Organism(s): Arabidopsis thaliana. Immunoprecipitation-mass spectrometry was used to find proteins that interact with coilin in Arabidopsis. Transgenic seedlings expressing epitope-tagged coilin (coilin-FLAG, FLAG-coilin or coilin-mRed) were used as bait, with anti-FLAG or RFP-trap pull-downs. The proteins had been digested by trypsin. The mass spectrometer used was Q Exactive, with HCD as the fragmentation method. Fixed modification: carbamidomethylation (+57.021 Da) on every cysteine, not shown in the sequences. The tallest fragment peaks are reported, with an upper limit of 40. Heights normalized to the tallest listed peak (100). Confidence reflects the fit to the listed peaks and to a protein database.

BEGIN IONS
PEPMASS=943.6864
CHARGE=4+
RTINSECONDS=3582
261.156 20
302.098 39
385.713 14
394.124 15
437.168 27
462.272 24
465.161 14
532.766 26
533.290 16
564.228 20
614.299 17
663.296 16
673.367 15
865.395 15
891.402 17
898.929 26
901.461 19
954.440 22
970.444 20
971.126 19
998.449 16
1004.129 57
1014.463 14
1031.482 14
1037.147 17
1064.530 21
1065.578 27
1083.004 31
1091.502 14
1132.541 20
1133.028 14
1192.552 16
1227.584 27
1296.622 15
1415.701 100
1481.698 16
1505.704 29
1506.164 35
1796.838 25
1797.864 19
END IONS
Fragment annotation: y2 = 261.16, int(ADD) = 302.10, int(DDY) = 394.12, int(ADDY) = 465.16, y8^2+ = 533.29, b6 = 663.30, y15^2+ = 898.93, y26^3+ = 970.44, y27^3+ = 1004.13, y17^2+ = 1014.46, y28^3+ = 1037.15, y8 = 1065.58, y18^2+ = 1083.00, y29^3+ = 1091.50, y19^2+ = 1132.54, y23^2+ = 1296.62, y12 = 1481.70, y27^2+ = 1505.70, y15 = 1796.84
Candidate: VVADDYVTDDSGTGIVHCAPAFGEDDYRVCLLNK
Match confidence: 90%
Modifications: only the fixed ones
Theoretical neutral mass: 3770.7192 Da
Share of listed intensity explained: 46%
Backbone bonds with an ion: 12 of 33
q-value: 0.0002